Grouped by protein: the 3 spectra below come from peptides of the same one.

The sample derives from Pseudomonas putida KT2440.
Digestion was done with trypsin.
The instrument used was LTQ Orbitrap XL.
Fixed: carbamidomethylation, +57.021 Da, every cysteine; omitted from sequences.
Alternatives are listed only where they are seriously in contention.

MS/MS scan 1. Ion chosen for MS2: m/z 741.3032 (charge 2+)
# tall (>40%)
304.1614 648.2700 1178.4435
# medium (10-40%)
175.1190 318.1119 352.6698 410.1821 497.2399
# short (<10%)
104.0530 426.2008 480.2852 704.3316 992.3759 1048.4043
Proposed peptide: ADMVMDDERDER
Match probability: 99%
Fragment ions: 175.12: y1; 304.16: y2; 704.33: y5; 410.18: y6++; 648.27: y10++; 318.11: b3; 1178.44: b10; 1048.40: y8-NH3; 104.05: immonium M

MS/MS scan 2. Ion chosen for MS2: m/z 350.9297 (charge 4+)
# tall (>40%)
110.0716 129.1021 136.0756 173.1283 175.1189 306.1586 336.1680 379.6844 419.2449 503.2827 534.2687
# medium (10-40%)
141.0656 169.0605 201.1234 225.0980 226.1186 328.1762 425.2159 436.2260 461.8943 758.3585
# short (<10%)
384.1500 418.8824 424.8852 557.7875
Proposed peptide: QGTDKLSHDLMR
Match probability: 99%
Fragment ions: 175.12: y1; 306.16: y2; 419.24: y3; 534.27: y4; 336.17: y5++; 758.36: y6; 379.68: y6++; 436.23: y7++; 557.79: y9++; 424.89: y11+++; 169.06: b2-NH3; 384.15: b4-H2O; 425.22: b8-H2O++; 173.13: LS-CO internal; 201.12: LS internal; 225.10: SH internal; 110.07: immonium H

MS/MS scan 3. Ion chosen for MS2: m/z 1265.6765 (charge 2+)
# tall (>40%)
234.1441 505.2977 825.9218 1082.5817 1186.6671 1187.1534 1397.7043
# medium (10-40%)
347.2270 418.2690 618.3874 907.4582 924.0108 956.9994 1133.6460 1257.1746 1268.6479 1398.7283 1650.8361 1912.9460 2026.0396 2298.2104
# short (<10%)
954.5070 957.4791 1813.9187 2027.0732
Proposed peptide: VQEVIDRLEWEGPVYVISAISK
Match probability: 99%
Fragment ions: 234.14: y2; 347.23: y3; 418.27: y4; 505.30: y5; 618.39: y6; 1133.65: y11; 924.01: y16++; 1082.58: b9; 1268.65: b10; 1397.70: b11; 1650.84: b14; 825.92: b14++; 1813.92: b15; 907.46: b15++; 1912.95: b16; 957.00: b16++; 2026.04: b17; 1257.17: prec-NH3++

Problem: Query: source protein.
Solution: GTPase Obg (obg, Q88Q08).

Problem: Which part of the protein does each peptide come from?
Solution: ADMVMDDERDER (285-296), VQEVIDRLEWEGPVYVISAISK (297-318), QGTDKLSHDLMR (319-330).

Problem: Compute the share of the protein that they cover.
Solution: The sequence coverage is 46 of 408 residues, equal to 11%.